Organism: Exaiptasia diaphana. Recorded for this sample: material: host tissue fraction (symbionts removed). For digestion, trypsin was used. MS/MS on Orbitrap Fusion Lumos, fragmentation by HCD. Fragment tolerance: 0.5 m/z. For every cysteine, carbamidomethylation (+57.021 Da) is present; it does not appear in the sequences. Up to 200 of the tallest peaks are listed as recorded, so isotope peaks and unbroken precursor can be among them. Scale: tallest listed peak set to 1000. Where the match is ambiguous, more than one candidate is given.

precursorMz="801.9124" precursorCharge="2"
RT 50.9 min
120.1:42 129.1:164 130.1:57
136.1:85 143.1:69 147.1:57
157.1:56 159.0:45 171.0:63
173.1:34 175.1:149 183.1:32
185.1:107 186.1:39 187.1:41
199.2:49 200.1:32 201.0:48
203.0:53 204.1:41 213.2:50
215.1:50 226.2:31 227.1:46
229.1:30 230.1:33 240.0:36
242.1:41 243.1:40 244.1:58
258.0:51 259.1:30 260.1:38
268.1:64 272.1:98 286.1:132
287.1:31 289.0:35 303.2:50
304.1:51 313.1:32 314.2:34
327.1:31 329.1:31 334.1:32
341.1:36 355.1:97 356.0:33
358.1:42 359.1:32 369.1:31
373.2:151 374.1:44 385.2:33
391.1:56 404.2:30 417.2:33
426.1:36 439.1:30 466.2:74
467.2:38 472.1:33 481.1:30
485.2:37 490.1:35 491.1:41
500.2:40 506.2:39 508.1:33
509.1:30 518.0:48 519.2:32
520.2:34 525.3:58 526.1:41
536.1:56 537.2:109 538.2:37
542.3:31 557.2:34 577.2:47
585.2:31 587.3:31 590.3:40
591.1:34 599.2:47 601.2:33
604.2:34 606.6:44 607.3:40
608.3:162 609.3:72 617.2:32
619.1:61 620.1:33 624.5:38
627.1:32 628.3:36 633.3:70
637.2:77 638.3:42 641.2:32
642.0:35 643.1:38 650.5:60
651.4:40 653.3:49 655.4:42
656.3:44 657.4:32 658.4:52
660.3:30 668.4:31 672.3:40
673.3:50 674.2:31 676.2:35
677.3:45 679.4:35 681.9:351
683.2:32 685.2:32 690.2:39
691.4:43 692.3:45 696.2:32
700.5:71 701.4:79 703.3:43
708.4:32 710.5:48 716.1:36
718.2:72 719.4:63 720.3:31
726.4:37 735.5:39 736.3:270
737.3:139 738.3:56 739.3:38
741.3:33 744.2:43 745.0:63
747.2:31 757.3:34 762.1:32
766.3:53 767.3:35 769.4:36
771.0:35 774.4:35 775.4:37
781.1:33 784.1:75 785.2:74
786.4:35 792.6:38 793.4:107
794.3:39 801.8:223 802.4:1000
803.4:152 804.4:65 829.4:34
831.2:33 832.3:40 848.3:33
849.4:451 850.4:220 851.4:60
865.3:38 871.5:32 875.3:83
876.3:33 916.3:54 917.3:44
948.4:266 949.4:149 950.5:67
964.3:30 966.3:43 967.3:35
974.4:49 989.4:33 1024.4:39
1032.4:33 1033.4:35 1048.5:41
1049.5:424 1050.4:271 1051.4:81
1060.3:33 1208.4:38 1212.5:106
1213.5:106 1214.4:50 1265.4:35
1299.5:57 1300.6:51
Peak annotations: y1 +R (175.1); y2 +K (303.2); y3 +Y (466.2); y4 +A (537.2); y5 +A (608.3); y6 +Q (736.3); y7 +L (849.4); y8 +V (948.4); y9 +T (1049.5); y9++ (525.3); b2 +DS (203.0); b3 +T (304.1); b4 +S (391.1); y4-NH3 (520.2); y5-H2O (590.3); b2-H2O (185.1); b4-H2O (373.2); b5-H2O (536.1); b6-H2O (637.2); a6 (627.1); y2-NH3 or b3-H2O (286.1); Y immonium (136.1); b4-H2O isotope (374.1); y4 isotope (538.2); y5 isotope (609.3); b6-H2O isotope (638.3); y6 isotope (737.3); y7 isotope (850.4); y8 isotope (949.4); y9 isotope (1050.4)
Proposed peptide: DSTSYTVLQAAYKR, 99%
Molecular formula: C70H111N19O24
Calculated monoisotopic mass: 1601.8049 Da
Precursor mass error: +3.3 ppm
Intensity explained: 30%
Bonds covered: 12 of 13
Protein: Uncharacterized protein (A0A913WWE5)
Residues: 2534-2547
Taxon: Exaiptasia diaphana
Neutral mass: 1601.810 Da
Specificity: one end was not made by the enzyme
Residues whose order the peaks leave open: D1-S2